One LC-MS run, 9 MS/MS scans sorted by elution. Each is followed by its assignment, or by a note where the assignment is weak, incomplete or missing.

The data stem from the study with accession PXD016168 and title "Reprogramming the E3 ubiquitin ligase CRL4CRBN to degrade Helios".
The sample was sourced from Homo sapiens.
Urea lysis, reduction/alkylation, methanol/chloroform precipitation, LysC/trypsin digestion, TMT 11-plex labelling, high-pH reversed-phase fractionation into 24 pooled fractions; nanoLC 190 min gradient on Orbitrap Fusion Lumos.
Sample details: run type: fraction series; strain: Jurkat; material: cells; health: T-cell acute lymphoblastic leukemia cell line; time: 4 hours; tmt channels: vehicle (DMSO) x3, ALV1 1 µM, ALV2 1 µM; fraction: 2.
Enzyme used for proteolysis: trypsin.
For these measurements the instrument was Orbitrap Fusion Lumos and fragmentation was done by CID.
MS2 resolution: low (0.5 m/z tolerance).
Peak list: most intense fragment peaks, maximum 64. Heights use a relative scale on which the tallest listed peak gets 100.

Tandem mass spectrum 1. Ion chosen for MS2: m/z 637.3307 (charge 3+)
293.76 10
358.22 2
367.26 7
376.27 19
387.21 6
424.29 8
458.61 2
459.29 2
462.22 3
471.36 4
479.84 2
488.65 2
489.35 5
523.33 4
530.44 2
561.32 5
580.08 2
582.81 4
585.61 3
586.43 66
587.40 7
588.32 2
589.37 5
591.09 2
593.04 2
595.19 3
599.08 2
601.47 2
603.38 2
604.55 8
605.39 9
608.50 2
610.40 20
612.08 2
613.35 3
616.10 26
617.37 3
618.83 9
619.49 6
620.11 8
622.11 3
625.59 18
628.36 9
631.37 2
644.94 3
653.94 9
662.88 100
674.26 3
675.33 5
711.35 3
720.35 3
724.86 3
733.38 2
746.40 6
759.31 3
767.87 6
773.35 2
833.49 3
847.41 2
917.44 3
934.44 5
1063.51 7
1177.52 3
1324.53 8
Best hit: [TMT6plex]-AGLN[Deamidated]C[Carbamidomethyl]STENM[Oxidation]PIK[TMT6plex]
Est. probability: 98%
Backbone bonds with an ion: 9 of 12
Explained peaks:
y3++ or b4++ 293.76
y4++ 367.26
y1 376.27
y5++ 424.29
y2 489.35
y8++ 582.81
y3 586.43
y3 iso1 587.40
b9++ 589.37
b10-H2O++ or y9-H2O++ 653.94
y9++ or b10++ 662.88
y10++ 720.35
y4 733.38
b5 746.40
b6 833.49
y5 847.41
b7-NH3 917.44
b7 934.44
b8 1063.51
b9 1177.52
b10 1324.53

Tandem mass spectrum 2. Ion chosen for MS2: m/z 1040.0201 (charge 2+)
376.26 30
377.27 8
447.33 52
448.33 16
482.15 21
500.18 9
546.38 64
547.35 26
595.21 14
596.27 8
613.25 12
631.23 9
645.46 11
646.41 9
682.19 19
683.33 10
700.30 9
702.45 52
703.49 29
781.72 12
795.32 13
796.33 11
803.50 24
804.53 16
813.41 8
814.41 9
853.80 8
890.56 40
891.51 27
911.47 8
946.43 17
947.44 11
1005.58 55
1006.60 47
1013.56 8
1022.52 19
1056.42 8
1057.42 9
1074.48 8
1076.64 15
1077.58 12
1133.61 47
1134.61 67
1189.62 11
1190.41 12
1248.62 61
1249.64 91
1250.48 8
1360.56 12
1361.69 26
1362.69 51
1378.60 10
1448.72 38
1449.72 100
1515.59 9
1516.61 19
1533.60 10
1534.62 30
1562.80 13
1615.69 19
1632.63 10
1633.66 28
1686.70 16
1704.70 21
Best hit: EEDGSLSLDGADSTGVVAK[TMT6plex]
Est. probability: 99%
Backbone bonds with an ion: 14 of 18
Explained peaks:
y1 376.26
y1 iso1 377.27
y2 447.33
y2 iso1 448.33
b5-H2O 500.18
y3 546.38
y3 iso1 547.35
b6-H2O 613.25
b6 631.23
y4 645.46
b7-H2O 700.30
y5 702.45
y5 iso1 703.49
y6 803.50
y6 iso1 804.53
b8-H2O 813.41
y7 890.56
y7 iso1 891.51
y17++ 911.47
b9 946.43
b9 iso1 947.44
y8 1005.58
b11-H2O 1056.42
b11 1074.48
y9 1076.64
y9 iso1 1077.58
y10 1133.61
b12 1189.62
y11 1248.62
y12 1361.69
y13 1448.72
b16-H2O 1515.59
b16 1533.60
b17 1632.63

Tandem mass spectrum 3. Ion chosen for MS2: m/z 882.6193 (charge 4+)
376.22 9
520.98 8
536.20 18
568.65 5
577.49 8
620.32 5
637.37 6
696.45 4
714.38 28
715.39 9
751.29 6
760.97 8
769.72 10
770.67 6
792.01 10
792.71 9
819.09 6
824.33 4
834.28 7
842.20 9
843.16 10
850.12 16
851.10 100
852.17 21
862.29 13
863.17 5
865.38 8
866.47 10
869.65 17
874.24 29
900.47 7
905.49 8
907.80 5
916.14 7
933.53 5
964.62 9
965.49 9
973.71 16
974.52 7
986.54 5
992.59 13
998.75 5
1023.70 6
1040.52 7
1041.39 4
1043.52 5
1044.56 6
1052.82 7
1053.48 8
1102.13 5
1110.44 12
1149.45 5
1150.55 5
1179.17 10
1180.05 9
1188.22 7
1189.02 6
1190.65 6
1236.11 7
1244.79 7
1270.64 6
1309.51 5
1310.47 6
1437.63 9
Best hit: [TMT6plex]-VNDGVC[Carbamidomethyl]DC[Carbamidomethyl]C[Carbamidomethyl]DGTDEYNS[Formyl]GVIC[Carbamidomethyl]ENTC[Carbamidomethyl]K[TMT6plex]
Est. probability: 65%
Alternative assignments: [TMT6plex]-VNDGVC[Carbamidomethyl]DC[Carbamidomethyl]C[Carbamidomethyl]DGT[Formyl]DEYNSGVIC[Carbamidomethyl]ENTC[Carbamidomethyl]K[TMT6plex] [10%]
Positional isomers that this scan does not fully resolve.
Explained peaks, assuming the first:
y1 376.22
y6++ 520.98
y2 536.20
y7++ 577.49
y3-NH3 620.32
y3 637.37
b5 714.38
b5 iso1 715.39
y4 751.29
y11++ 769.72
b12++ 792.01
y12++ 851.10
y5-H2O 862.29
y5-H2O iso1 863.17
b6 874.24
y13++ 916.14
y14++ 973.71
y6 1040.52
y6 iso1 1041.39
b8 1149.45
b19-H2O++ 1179.17

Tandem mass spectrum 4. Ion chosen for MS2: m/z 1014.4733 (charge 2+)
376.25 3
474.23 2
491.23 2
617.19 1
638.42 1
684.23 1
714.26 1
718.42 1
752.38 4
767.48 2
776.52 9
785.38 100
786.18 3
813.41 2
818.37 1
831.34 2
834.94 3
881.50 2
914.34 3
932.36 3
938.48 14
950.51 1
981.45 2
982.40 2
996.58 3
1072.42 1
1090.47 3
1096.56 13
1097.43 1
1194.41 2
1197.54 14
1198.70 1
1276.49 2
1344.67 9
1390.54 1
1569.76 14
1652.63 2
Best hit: EDDVPQFTSAGENFDK[TMT6plex]
Est. probability: 99%
Backbone bonds with an ion: 10 of 15
Explained peaks:
y1 376.25
y3 638.42
b6 684.23
y4 752.38
y12-H2O++ 776.52
y12++ 785.38
b7 831.34
y13++ 834.94
y5 881.50
b8-H2O 914.34
b8 932.36
y6 938.48
b10-H2O 1072.42
b10 1090.47
y8 1096.56
y8 iso1 1097.43
y9 1197.54
y9 iso1 1198.70
b12 1276.49
y10 1344.67
b13 1390.54
y12 1569.76
b15 1652.63

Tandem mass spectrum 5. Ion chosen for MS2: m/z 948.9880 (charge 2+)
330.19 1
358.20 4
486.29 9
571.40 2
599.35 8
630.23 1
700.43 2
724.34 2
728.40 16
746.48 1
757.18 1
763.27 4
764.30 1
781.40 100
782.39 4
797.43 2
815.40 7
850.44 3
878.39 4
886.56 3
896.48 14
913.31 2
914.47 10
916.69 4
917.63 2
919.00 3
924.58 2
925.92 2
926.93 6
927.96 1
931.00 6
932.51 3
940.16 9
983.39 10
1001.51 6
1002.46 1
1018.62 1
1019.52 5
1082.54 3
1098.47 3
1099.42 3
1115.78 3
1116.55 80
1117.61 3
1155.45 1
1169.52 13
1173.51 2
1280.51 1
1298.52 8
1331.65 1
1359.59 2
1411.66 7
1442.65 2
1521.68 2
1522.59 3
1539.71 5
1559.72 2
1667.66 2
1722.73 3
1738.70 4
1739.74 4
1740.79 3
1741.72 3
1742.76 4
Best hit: [TMT6plex]-QQLESVSN[Deamidated]GWTVYR
Est. probability: 99%
Backbone bonds with an ion: 11 of 13
Explained peaks:
a1 330.19
b1 358.20
b2 486.29
a3 571.40
b3 599.35
y5 724.34
b4 728.40
y6-H2O 763.27
y6 781.40
y6 iso1 782.39
b5-H2O 797.43
b5 815.40
y7-H2O 878.39
a6 886.56
b6-H2O or y7 896.48
b6 914.47
parent-H2O++ 940.16
y8 983.39
b7 1001.51
b7 iso1 1002.46
y9 1082.54
b8-H2O 1098.47
b8 1116.55
b8 iso1 1117.61
y10 1169.52
b9 1173.51
y11 1298.52
y12 1411.66
b11-H2O 1442.65
y13-H2O 1521.68
y13-NH3 1522.59
y13 1539.71
b12 1559.72
b13 1722.73

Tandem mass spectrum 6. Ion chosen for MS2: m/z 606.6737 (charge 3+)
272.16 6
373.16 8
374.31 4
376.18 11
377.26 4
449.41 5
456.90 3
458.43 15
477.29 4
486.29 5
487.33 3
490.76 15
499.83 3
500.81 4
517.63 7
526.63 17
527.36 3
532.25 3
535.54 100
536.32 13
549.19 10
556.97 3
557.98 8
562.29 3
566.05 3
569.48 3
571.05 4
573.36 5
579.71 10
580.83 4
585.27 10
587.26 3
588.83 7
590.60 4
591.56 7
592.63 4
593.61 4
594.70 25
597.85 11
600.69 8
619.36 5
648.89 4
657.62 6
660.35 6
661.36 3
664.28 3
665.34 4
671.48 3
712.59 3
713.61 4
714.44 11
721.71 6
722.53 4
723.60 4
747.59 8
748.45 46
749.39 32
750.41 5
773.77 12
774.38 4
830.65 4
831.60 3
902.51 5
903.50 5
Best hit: [TMT6plex]-IYLEPGPASSSLTPR as its M+1 isotope
Est. probability: 99%
Backbone bonds with an ion: 8 of 14
Explained peaks:
y2 272.16
y3 373.16
y9++ 458.43
y4 486.29
y11++ 535.54
y5 573.36
b9++ 579.71
parent-H2O+++ 600.69
b3 619.36
y6 660.35
y6 iso1 661.36
b4 748.45
b13++ 773.77
b6 902.51

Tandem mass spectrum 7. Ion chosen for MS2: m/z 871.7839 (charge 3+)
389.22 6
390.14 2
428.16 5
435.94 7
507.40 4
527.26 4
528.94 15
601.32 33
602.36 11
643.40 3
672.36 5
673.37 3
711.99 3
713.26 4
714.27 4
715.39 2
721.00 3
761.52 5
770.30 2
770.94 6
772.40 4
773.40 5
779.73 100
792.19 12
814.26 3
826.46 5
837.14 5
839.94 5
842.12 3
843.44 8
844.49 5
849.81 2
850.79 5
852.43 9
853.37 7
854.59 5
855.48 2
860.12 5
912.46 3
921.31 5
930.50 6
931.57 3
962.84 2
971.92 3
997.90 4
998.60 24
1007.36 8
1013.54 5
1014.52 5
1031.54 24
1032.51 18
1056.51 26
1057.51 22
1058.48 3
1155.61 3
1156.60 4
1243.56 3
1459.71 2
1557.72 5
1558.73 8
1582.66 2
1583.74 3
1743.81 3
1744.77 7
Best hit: [TMT6plex]-ALTQEASTPDSQVWPTAPDITR
Est. probability: 99%
Backbone bonds with an ion: 13 of 21
Explained peaks:
y3 389.22
y3 iso1 390.14
y9++ 528.94
y5 601.32
y5 iso1 602.36
b4 643.40
y6 672.36
y6 iso1 673.37
b12-H2O++ 721.00
b5 772.40
y7 773.40
b13++ 779.73
y14++ 792.19
b6-NH3 826.46
b6 843.44
b6 iso1 844.49
y8-H2O 852.43
b7 930.50
b7 iso1 931.57
b8-H2O 1013.54
b8 1031.54
b8 iso1 1032.51
y9 1056.51
y9 iso1 1057.51
y10 1155.61
b10 1243.56
b13 1557.72
y14 1582.66
b14 1743.81

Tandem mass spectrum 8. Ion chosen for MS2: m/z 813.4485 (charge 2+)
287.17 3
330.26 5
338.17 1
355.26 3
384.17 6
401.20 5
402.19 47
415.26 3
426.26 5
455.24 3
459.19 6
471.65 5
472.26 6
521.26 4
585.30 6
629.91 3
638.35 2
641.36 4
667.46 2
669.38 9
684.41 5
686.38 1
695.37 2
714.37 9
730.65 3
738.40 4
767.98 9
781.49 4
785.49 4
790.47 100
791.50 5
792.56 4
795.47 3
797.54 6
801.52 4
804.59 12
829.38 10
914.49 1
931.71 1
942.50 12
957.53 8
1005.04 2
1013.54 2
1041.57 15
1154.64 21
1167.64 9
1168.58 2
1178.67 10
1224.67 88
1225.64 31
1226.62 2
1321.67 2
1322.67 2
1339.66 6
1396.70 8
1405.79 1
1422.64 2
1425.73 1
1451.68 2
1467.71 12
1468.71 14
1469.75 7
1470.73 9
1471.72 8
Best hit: [TMT6plex]-GDGPIC[Carbamidomethyl]LVLAPT[Formyl]R
Est. probability: 85%
Backbone bonds with an ion: 10 of 12
Explained peaks:
y3 401.20
b2 402.19
y4-NH3 455.24
b3 459.19
y4 472.26
y5 585.30
a5 641.36
b5 669.38
y6 684.41
y7 797.54
parent-H2O++ 804.59
b6 829.38
b7 942.50
y8 957.53
a8 1013.54
b8 1041.57
b9 1154.64
y10 1167.64
y10 iso1 1168.58
y11 1224.67
y12-H2O 1321.67
y12 1339.66
b12 1451.68

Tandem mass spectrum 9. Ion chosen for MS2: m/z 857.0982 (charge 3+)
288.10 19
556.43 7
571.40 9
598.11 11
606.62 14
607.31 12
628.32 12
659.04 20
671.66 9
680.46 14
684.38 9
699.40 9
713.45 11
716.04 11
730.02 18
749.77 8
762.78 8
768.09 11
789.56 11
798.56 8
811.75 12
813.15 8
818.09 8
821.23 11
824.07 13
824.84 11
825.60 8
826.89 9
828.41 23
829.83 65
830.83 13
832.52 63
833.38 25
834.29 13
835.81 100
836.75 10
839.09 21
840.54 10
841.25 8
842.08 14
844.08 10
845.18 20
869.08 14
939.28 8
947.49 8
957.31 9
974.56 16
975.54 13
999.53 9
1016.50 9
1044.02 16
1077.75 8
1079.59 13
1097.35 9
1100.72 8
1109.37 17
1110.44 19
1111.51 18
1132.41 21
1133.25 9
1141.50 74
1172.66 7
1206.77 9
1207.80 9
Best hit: [TMT6plex]-SLSPVFNHTM[Oxidation]VYDGFGPADLR as its M+1 isotope
Est. probability: 99%
Backbone bonds with an ion: 10 of 20
Explained peaks:
y2 288.10
b8++ 556.43
y6 628.32
b10++ 680.46
b5 713.45
b11++ 730.02
y8 832.52
y8 iso1 833.38
b13++ 869.08
y9 947.49
b7 974.56
b7 iso1 975.54
b16++ 999.53
y10 1110.44
b19++ 1141.50